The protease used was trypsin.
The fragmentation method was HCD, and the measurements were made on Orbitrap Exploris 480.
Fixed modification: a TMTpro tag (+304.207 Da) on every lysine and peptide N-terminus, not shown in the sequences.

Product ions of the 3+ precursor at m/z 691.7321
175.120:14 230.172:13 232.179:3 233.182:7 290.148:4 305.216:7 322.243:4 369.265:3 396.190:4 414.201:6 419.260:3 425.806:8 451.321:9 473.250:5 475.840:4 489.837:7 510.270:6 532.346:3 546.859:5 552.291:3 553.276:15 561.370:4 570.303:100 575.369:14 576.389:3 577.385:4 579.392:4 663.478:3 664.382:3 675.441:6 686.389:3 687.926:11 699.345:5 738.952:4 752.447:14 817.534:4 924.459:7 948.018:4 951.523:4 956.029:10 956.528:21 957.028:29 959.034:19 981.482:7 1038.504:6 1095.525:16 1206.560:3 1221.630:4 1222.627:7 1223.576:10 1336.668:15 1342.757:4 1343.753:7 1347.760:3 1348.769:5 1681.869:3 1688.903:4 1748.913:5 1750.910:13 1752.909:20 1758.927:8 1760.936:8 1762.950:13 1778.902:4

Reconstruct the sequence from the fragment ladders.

The precursor at m/z 691.7321, charge 3+, has a neutral mass of 2072.174 Da.

The y ladder begins at 19.018 (water plus a proton) and is read from the C-terminus:
y1 175.120: +156.102 = R
y(n) 473.250: +298.130 = a stretch that the mass alone does not identify
y(n) 570.303: +97.053 = P
y(n) 699.345: +129.042 = E
y(n) 924.459: +225.114 = possibly P + Q
y(n) 981.482: +57.023 = G
y(n) 1038.504: +57.022 = G
y(n) 1095.525: +57.021 = G
y(n) 1223.576: +128.051 = Q
y(n) 1336.668: +113.092 = L/I
Intact peptide (MH+) less the final y ion: 736.51 = K(+304.21) with the terminal +304.21

These steps get as far as KLQGGG<gap 225.114>EP<gap 298.130>R, leaving the gaps open. L is written for L/I.

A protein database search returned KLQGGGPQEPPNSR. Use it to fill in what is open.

225.114 Da is PQ, whose residues add up to 225.111.
298.130 Da is PNS, whose residues add up to 298.128.
Calculated mass 2072.162 Da; observed 2072.174 Da.

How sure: 99%
Annotation:
175.120,y1+
305.216,whole tag
369.265,b1++
396.190,internal PPNS
425.806,b2++
473.250,y4+
489.837,b3++
546.859,b5++
552.291,y5-H2O+
553.276,y5-NH3+
570.303,y5+
575.369,b6++
687.926,b8++
699.345,y6+
752.447,b9++
924.459,y8+
981.482,y9+
1038.504,y10+
1095.525,y11+
1206.560,y12-NH3+
1223.576,y12+
1336.668,y13+